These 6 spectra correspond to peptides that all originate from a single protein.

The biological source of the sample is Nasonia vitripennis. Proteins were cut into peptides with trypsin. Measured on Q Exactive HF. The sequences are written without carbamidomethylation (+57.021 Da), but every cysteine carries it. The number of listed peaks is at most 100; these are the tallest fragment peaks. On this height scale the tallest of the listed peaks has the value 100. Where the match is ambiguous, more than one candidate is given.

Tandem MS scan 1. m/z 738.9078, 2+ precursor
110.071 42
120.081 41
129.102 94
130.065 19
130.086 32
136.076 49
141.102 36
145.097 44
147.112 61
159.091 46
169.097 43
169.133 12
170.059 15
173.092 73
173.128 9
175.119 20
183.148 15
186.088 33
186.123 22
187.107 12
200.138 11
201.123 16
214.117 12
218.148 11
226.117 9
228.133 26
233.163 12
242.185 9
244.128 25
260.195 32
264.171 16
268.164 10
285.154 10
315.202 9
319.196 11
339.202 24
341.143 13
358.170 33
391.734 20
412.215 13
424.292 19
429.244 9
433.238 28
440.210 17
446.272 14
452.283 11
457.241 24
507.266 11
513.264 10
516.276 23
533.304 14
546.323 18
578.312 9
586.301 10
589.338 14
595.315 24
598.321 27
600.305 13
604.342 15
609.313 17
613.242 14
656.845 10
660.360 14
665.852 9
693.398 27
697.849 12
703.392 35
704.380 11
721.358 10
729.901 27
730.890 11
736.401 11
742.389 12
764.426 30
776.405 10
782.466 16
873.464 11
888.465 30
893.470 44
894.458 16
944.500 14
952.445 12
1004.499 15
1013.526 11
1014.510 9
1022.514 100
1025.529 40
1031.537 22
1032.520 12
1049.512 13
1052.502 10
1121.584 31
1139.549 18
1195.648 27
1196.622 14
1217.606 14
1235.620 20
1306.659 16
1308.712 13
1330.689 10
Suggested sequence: APLGLHFHASWLK (firm, 99%)
Ion assignments: 110.07 imm(H), 120.08 imm(F), 129.10 y1-18, 130.09 y1-17, 141.10 a2, 147.11 y1, 159.09 imm(W), 169.10 b2, 242.19 y2-18, 260.20 y2, 264.17 b3-18, 268.16 internal-PLG, 339.20 b4, 424.29 a5, 429.24 y3-17, 446.27 y3, 452.28 b5, 507.27 b10-18^2+, 513.26 y8^2+, 516.28 b10^2+, 533.30 y4, 589.34 b6, 598.32 y10^2+, 600.31 b11-18^2+, 604.34 y5, 609.31 b11^2+, 656.85 b12-18^2+, 665.85 b12^2+, 703.39 y12^2+, 729.90 parent-18^2+, 736.40 b7, 873.46 b8, 888.47 y7, 944.50 b9, 1013.53 b10-18, 1025.53 y8, 1031.54 b10, 1121.58 y9-17, 1195.65 y10, 1217.61 b11, 1308.71 y11, 1330.69 b12
Likely co-fragmented peptide: TAANVEEAFINTAK, charge 2, m/z 739.88; its peaks: 173.09 b2, 218.15 y2, 244.13 b3, 319.20 y3, 358.17 b4, 433.24 y4, 457.24 b5, 546.32 y5, 764.43 y7, 893.47 y8, 1022.51 y9, 1235.62 y11, 1306.66 y12

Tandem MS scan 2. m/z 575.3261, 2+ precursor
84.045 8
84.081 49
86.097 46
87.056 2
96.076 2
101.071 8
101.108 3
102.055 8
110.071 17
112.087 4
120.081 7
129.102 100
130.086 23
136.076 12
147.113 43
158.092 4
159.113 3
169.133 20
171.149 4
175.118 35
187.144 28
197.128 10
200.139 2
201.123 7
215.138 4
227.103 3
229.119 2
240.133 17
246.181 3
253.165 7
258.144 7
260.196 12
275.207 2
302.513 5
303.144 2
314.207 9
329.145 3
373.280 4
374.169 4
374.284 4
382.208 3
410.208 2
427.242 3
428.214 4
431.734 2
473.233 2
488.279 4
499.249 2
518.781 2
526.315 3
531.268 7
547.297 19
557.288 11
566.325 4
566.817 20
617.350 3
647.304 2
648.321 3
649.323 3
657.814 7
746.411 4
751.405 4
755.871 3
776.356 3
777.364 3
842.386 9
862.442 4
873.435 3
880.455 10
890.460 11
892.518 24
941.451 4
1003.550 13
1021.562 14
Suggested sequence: KEFKDELIK (good, 90%)
Ion assignments: 84.05 imm(E-18), 84.08 imm(K-17), 86.10 imm(L/I), 101.11 a1, 102.06 imm(E), 120.08 imm(F), 129.10 y1-18, 130.09 y1-17, 147.11 y1, 240.13 b2-18, 258.14 b2, 260.20 y2, 373.28 y3, 566.33 parent-18^2+, 566.82 parent-17^2+, 617.35 y5, 873.44 b7-17, 890.46 b7, 892.52 y7, 1003.55 b8, 1021.56 y8

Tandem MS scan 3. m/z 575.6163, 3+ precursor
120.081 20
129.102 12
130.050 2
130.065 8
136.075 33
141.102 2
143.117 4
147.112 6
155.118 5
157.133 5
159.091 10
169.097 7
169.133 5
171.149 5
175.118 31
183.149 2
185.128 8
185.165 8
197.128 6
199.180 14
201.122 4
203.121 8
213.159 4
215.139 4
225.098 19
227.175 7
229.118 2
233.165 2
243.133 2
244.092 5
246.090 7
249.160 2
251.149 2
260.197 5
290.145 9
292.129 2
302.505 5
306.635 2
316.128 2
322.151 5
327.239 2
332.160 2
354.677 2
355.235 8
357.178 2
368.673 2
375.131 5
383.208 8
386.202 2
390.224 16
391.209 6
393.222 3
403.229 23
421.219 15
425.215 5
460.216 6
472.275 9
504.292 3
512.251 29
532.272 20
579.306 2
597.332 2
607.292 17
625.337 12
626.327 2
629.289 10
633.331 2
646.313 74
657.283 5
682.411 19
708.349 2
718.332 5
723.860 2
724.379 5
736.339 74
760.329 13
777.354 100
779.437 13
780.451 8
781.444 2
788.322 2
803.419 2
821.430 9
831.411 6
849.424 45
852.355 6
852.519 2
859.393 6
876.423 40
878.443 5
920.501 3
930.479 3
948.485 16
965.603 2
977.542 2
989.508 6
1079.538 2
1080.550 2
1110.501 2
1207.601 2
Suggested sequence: SHPVWEIVMNELDR (good, 90%)
Ion assignments: 159.09 imm(W), 169.13 internal-PV-28, 175.12 y1, 185.17 internal-IV-28, 197.13 internal-PV, 201.12 internal-LD-28, 213.16 internal-IV, 215.14 internal-EI-28, 225.10 b2, 229.12 internal-LD, 243.13 internal-EI, 244.09 internal-NE, 246.09 internal-MN, 290.15 y2, 316.13 internal-WE, 322.15 b3, 357.18 internal-NEL, 368.67 b6^2+, 375.13 internal-MNE, 383.21 internal-PVW, 386.20 y3-17, 393.22 a4, 403.23 y3, 421.22 b4, 425.22 b7^2+, 512.25 internal-PVWE, 532.27 y4, 579.31 a5, 607.29 b5, 625.34 internal-PVWEI, 629.29 y5-17, 646.31 y5, 708.35 a6, 718.33 b6-18, 736.34 b6, 760.33 y6-17, 777.35 y6, 821.43 a7, 831.41 b7-18, 849.42 b7, 859.39 y7-17, 876.42 y7, 920.50 a8, 930.48 b8-18, 948.49 b8, 989.51 y8, 1079.54 b9, 1080.55 b9 iso1

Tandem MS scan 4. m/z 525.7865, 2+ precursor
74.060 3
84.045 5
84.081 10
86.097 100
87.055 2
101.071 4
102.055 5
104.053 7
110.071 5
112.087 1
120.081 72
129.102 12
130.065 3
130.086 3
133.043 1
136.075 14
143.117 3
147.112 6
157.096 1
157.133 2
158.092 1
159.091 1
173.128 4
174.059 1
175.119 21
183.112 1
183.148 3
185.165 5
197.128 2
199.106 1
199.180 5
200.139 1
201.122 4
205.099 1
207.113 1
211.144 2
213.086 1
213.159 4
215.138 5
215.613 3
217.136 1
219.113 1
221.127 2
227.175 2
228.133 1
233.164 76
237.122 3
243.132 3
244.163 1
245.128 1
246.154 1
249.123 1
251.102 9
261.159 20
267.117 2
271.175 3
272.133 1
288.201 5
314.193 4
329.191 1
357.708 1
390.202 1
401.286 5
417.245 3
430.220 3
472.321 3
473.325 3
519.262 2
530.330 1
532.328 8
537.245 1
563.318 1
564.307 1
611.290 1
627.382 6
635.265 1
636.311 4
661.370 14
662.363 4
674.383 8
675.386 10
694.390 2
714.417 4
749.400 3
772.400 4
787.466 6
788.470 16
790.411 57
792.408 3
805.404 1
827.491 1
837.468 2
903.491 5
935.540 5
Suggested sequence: FIEEMLLR (firm, 99%)
Ion assignments: 84.05 imm(E-18), 86.10 imm(L/I), 102.06 imm(E), 104.05 imm(M), 112.09 imm(R-17), 120.08 imm(F), 158.09 y1-17, 175.12 y1, 199.18 internal-LL-28, 215.14 internal-IE-28, 227.18 internal-LL, 233.16 a2, 243.13 internal-IE, 261.16 b2, 271.18 y2-17, 288.20 y2, 390.20 b3, 401.29 y3, 532.33 y4, 661.37 y5, 772.40 y6-18, 790.41 y6, 903.49 y7

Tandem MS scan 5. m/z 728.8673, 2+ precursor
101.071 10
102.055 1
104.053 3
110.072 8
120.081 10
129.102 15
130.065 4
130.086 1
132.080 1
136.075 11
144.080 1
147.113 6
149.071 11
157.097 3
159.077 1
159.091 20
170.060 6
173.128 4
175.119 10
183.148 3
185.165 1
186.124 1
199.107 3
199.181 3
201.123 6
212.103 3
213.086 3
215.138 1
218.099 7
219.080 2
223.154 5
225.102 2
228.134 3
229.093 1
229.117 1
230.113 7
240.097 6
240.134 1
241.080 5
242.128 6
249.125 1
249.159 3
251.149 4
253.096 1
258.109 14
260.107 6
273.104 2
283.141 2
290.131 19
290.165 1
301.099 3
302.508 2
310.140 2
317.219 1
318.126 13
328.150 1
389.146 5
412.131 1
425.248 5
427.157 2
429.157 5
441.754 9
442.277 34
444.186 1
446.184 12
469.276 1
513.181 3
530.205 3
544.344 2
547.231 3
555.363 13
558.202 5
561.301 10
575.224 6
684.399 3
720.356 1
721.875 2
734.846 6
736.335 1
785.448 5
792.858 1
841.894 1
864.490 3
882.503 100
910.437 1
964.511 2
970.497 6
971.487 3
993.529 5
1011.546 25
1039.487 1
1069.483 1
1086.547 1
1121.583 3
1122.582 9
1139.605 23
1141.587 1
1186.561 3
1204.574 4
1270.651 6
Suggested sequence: WMQEPTEIPGLR (firm, 99%)
Ion assignments: 101.07 imm(Q), 102.06 imm(E), 104.05 imm(M), 159.09 imm(W), 175.12 y1, 199.11 internal-PT, 230.11 internal-QE-28, 240.10 internal-QE-18, 258.11 internal-QE, 260.11 internal-MQ, 290.13 a2, 310.14 internal-EPT-18, 318.13 b2, 328.15 internal-EPT, 389.15 internal-MQE, 425.25 y4-17, 429.16 b3-17, 441.75 y8^2+, 442.28 y4, 446.18 b3, 547.23 a4, 555.36 y5, 558.20 b4-17, 561.30 y10-18^2+, 575.22 b4, 684.40 y6, 720.36 parent-17^2+, 785.45 y7, 864.49 y8-18, 882.50 y8, 993.53 y9-18, 1011.55 y9, 1121.58 y10-18, 1122.58 y10-17, 1139.61 y10, 1270.65 y11

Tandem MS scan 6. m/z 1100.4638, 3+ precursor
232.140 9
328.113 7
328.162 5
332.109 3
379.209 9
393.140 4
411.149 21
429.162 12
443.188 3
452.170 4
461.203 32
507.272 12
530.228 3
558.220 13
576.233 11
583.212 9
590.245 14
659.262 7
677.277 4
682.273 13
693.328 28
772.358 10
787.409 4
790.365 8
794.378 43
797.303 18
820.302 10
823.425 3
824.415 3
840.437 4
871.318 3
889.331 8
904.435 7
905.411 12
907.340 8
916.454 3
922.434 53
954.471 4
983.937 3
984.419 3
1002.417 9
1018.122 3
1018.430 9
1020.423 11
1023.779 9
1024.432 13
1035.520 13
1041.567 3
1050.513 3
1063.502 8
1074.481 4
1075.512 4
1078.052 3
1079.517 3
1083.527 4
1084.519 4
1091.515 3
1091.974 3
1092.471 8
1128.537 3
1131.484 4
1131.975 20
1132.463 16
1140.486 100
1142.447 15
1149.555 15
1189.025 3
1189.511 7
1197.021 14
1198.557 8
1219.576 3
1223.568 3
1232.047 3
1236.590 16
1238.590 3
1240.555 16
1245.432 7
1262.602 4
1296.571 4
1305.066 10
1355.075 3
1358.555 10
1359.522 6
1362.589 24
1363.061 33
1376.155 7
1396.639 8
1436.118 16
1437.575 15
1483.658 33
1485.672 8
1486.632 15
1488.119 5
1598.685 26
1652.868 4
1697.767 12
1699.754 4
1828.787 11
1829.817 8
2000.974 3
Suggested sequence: DDPTFDESLPGCHMVDSCSNIQTGEQFGR (firm, 99%)
Ion assignments: 232.14 y2, 328.11 b3, 332.11 internal-DES, 379.21 y3, 411.15 b4-18, 429.16 b4, 452.17 internal-PGCH, 461.20 internal-DPTF, 507.27 y4, 558.22 b5-18, 576.23 b5, 583.21 internal-PGCHM, 590.25 internal-PTFDE, 677.28 internal-PTFDES, 693.33 y6, 794.38 y7, 820.30 b7, 889.33 b8-18, 904.44 y8-18, 905.41 y8-17, 907.34 b8, 922.43 y8, 1002.42 b9-18, 1020.42 b9, 1023.78 y27^3+, 1035.52 y9, 1091.97 y19^2+, 1092.47 y19^2+ iso1, 1131.48 y20-18^2+, 1131.98 y20-17^2+, 1140.49 y20^2+, 1149.56 y10, 1197.02 y21^2+, 1219.58 y11-17, 1232.05 y22-17^2+, 1236.59 y11, 1240.56 y22^2+, 1296.57 y23-17^2+, 1305.07 y23^2+, 1362.59 y24^2+, 1396.64 y12, 1436.12 y25^2+, 1483.66 y13, 1486.63 y26^2+, 1598.69 y14, 1697.77 y15, 1828.79 y16

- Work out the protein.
  Chitin-binding type-2 domain-containing protein (100122740, A0A7M7HDI1).

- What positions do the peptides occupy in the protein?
  SHPVWEIVMNELDR (363-376), DDPTFDESLPGCHMVDSCSNIQTGEQFGR (378-406), APLGLHFHASWLK (421-433), KEFKDELIK (436-444), FIEEMLLR (445-452), WMQEPTEIPGLR (466-477).

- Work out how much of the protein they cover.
  The sequence coverage is 85 of 539 residues, equal to 16%.